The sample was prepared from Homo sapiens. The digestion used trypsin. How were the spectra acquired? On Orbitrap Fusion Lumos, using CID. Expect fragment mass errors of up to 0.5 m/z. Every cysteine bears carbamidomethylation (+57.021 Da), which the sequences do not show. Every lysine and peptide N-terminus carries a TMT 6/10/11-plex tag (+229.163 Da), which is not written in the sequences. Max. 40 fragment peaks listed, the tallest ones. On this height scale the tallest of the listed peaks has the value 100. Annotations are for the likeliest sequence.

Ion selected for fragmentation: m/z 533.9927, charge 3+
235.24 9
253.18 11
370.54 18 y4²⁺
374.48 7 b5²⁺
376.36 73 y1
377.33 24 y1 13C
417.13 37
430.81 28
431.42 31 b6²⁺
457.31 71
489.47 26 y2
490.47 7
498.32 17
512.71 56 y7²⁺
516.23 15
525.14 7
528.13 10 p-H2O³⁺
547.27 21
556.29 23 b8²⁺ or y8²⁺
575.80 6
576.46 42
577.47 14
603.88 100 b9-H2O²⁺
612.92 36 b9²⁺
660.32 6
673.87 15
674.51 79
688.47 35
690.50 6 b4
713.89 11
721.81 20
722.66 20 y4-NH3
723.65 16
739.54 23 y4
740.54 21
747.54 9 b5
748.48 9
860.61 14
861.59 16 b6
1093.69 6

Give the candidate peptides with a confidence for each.
1. PYSLGNLHLK (highly likely, 95%)

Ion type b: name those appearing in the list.
b4, b5, b6 and b9.

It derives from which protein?
Leucine-rich repeat-containing protein 40 (LRRC40, Q9H9A6), residues 328 to 337.

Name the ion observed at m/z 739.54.
The peak at m/z 739.54 is the ion y4, which here means the last 4 residues (LHLK), charge 1+.